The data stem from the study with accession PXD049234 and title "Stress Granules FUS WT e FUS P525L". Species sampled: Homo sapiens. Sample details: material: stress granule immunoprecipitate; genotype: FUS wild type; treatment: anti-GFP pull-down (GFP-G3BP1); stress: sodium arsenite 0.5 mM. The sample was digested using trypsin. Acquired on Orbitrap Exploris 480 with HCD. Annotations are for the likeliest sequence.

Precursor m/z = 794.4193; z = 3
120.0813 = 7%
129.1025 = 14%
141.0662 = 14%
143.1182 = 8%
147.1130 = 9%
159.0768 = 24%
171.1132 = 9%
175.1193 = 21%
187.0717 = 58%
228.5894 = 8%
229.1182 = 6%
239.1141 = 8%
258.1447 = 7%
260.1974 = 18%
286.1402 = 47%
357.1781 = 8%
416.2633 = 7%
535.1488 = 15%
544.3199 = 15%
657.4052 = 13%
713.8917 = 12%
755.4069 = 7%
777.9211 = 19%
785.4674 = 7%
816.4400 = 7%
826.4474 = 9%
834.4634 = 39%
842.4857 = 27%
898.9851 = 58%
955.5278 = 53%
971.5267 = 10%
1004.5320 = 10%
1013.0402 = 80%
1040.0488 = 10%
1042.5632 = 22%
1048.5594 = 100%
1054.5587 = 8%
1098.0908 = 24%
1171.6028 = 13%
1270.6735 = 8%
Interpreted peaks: internal VA-CO 143.1182, a2 159.0768, internal VA 171.1132, y1 175.1193, b2 187.0717, internal EV 229.1182, a3 258.1447, b3 286.1402, b4 357.1781, y3 416.2633, y4 544.3199, y5 657.4052, y12 2+ 713.8917, y13 2+ 777.9211, y6 785.4674, y14 2+ 834.4634, y7 842.4857, y15 2+ 898.9851, y16 2+ 955.5278, y8 971.5267, y17-NH3 2+ 1004.5320, y17 2+ 1013.0402, y18-NH3 2+ 1040.0488, y9 1042.5632, y18 2+ 1048.5594, y19 2+ 1098.0908, y10 1171.6028, y11 1270.6735
Best match: GEVADLELQRVEAEGQLQQLR (confidence 99%)
Elemental formula: C100H169N31O36 | Monoisotopic mass: 2380.2347 Da | Intensity explained: 85% | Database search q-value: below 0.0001 | Organism: Homo sapiens | Observed mass: 2380.236 Da | Residues whose order the peaks leave open: G1-E2, Q19-L20